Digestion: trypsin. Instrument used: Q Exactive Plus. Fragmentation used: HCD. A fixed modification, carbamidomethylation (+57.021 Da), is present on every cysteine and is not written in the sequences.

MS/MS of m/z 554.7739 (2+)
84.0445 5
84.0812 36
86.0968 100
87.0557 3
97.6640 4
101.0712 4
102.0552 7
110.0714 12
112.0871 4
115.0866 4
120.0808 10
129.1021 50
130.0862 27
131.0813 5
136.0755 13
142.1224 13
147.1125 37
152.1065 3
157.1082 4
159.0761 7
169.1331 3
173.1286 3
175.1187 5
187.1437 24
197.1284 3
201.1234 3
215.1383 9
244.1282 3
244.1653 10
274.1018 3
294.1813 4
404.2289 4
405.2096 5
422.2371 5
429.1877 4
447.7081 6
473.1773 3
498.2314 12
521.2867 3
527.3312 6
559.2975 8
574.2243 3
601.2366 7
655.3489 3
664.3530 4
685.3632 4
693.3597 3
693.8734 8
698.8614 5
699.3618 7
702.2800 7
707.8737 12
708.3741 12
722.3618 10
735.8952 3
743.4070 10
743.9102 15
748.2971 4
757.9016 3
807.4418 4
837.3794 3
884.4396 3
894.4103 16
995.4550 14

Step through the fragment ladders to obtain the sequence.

With a charge of 2+, the precursor at m/z 554.7739 amounts to 1107.533 Da as a neutral molecule.

The y series goes from the C-terminus, and its starting value is water plus a proton (19.018):
y1 147.1125: +128.0947 = K
y2 294.1813: +147.0688 = F
y3 422.2371: +128.0558 = Q
y4 559.2975: +137.0604 = H
y5 722.3618: +163.0643 = Y
y6 837.3794: +115.0176 = D
y7 894.4103: +57.0309 = G
y8 995.4550: +101.0447 = T
The whole peptide (MH+) lies 113.09 above the last y ion, matching L/I

Peptide match ITGDYHQFK; calc. mass 1107.535 Da. The mass differences alone cannot distinguish L from I.

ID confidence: near certain
Identified fragments:
* 147.1125 = y1
* 294.1813 = y2
* 422.2371 = y3
* 559.2975 = y4
* 722.3618 = y5
* 837.3794 = y6
* 894.4103 = y7
* 447.7081 = y7++
* 995.4550 = y8
* 498.2314 = y8++
* 215.1383 = b2
* 129.1021 = y1-H2O
* 130.0862 = y1-NH3
* 404.2289 = y3-H2O
* 405.2096 = y3-NH3
* 197.1284 = b2-H2O
* 187.1437 = a2
* 244.1653 = a3
* 131.0813 = int. TG-CO
* 159.0761 = int. TG
* 274.1018 = int. TGD
* 429.1877 = int. YHQ
* 473.1773 = int. GDYH
* 84.0445 = imm(Q-NH3)
* 84.0812 = imm(K-NH3)
* 86.0968 = imm(L/I)
* 101.0712 = imm(Q)
* 110.0714 = imm(H)
* 120.0808 = imm(F)
* 136.0755 = imm(Y)